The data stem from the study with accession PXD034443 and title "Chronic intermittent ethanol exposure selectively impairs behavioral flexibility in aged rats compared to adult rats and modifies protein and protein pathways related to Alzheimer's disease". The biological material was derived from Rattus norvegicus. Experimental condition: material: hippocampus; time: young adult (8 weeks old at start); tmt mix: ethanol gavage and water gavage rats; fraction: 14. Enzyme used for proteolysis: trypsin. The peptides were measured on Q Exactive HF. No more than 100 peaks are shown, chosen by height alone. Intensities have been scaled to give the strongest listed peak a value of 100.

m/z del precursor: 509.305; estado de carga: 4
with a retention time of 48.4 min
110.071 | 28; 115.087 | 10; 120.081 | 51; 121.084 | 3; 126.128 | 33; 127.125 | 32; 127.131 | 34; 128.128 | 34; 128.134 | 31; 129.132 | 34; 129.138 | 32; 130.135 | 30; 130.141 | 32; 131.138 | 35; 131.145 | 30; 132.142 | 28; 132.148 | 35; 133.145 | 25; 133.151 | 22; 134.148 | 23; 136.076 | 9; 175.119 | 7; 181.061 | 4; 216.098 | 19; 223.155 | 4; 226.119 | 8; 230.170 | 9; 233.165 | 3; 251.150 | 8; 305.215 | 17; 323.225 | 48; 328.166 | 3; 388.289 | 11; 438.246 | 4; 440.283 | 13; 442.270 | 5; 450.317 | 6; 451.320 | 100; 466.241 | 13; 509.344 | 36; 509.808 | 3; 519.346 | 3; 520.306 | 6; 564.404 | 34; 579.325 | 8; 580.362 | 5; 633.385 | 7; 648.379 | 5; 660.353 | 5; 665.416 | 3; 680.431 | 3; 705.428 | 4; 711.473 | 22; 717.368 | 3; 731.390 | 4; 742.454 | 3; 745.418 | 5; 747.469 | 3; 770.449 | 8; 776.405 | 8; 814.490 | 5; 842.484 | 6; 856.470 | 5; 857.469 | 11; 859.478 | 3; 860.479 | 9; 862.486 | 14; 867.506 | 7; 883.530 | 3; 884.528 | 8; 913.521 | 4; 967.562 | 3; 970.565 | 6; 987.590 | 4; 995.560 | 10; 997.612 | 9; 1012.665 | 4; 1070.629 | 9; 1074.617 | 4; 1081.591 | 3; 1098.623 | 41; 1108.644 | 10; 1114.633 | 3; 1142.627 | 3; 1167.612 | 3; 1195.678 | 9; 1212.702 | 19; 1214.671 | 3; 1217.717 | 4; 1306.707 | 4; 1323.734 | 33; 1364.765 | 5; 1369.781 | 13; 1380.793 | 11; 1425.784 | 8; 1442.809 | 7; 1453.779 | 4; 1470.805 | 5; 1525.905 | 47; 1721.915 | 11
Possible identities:
1. [TMTpro]-SQIHISQPQFLK[TMTpro] (firm, 99%)
PTMs: a TMTpro tag on the N-terminus and a TMTpro tag on K12
Chemical formula: C81[13C]14H154N20[15N]4O24
Share of listed intensity explained: 64%
Protein match: Teneurin-2 (Tenm2, Q9R1K2)
Neutral mass: 2033.191 Da
Residues whose order the peaks leave open: S1-Q2
Annotation: immonium H 110.071, immonium F 120.081, immonium F+i 121.084, reporter 126.128, reporter 127.125, reporter 127.131, reporter 128.128, reporter 128.134, reporter 129.132, reporter 129.138, reporter 130.135, reporter 130.141, reporter 131.138, reporter 131.145, reporter 132.142, reporter 132.148, reporter 133.145, reporter 133.151, reporter 134.148, whole tag 305.215, b5²⁺ 442.270, y1 451.320, internal-HISQ 466.241, b2 520.306, y2 564.404, b3 633.385, y3 711.473, a4 742.454, b4 770.449, b5 883.530, b6 970.565, a7 1070.629, b7-NH3 1081.591, b7 1098.623, b8 1195.678, b9-NH3 1306.707, b9 1323.734, a10 1442.809, b10-NH3 1453.779, b10 1470.805